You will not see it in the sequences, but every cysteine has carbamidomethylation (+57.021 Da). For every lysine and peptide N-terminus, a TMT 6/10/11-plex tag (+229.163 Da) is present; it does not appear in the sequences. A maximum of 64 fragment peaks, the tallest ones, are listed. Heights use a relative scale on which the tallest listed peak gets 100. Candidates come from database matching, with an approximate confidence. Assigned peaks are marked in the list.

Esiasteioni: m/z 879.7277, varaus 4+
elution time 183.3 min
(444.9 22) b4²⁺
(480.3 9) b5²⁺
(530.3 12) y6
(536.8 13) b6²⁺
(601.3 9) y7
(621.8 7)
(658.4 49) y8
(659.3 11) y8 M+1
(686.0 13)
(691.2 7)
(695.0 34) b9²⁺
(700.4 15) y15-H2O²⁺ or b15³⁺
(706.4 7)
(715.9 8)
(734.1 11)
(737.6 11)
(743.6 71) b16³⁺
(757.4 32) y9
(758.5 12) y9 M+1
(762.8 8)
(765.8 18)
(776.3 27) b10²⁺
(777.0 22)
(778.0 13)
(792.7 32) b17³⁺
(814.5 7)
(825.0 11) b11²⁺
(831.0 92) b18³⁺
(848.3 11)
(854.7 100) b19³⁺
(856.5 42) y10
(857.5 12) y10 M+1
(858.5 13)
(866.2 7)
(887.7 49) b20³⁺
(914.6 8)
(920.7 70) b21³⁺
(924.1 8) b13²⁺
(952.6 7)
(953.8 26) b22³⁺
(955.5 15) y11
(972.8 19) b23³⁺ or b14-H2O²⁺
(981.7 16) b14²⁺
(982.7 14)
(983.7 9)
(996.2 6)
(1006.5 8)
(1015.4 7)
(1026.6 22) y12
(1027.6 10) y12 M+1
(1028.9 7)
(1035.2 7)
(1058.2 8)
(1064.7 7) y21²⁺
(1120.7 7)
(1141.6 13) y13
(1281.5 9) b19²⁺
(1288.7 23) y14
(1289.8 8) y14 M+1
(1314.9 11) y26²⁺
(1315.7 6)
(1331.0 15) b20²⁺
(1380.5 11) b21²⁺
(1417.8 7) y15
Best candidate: KVSDAISTQYPVVDHEFDAVVVGAGGAGLR - high, 99%
Mods: only the fixed ones; Calculated mass: 3514.8826 Da; Share of listed intensity explained: 79%; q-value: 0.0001; Protein: Succinate dehydrogenase [ubiquinone] flavoprotein subunit, mitochondrial (Sdha, Q920L2); Location: 38-67; Taxon: Rattus norvegicus; Neutral mass: 3514.882 Da; Cleavage: one end was not made by the enzyme; Order taken from the database: K1-D4, S7-Q9, G25-R30

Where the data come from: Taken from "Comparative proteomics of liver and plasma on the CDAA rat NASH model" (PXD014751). The sample is from Rattus norvegicus. Sample conditions: strain: Han Wistar (RjHan:WI); time: 12 weeks on diet; diet: CDAA and CSAA animals mixed in one TMT plex. The protease here was trypsin. For these measurements the instrument was Orbitrap Fusion Lumos and fragmentation was done by CID. The fragment scans are low resolution (about ±0.5 m/z).